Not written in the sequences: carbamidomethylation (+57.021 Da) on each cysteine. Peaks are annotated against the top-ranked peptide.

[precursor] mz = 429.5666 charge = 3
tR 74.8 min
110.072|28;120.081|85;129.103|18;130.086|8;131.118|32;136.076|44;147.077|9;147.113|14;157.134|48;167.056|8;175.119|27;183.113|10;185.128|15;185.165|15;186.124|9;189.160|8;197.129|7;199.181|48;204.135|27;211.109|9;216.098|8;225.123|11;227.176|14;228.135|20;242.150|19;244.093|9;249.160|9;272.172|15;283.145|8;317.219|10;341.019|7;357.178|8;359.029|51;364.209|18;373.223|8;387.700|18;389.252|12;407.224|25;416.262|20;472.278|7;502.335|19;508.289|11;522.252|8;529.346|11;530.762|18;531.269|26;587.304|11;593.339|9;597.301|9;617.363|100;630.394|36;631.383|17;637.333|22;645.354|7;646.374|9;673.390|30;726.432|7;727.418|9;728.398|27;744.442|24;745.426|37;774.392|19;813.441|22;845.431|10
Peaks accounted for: 175.12: y1 +R, 508.29: y4 +YLG, 637.33: y5 +E, 774.39: y6 +H, 387.70: y6^2+, 845.43: y7 +A, 530.76: y9^2+ +NT, 587.30: y10^2+ +L, 227.18: b2 +LL, 522.25: y9-NH3^2+, 199.18: a2, 110.07: immonium H, 136.08: immonium Y
Candidate peptides:
#1 LLNTAHEYLGR 99%
Formula: C57H91N17O17
Calculated monoisotopic mass: 1285.6779 Da
Cleavages seen: 7 of 10
Order not fixed by the main ion series: N3-T4, Y8-G10

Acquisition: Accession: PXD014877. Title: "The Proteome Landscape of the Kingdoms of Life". The sample: organism: Gallus gallus; fraction: high-pH fraction 7. The digesting enzyme was trypsin. Instrument and fragmentation method: Q Exactive, HCD.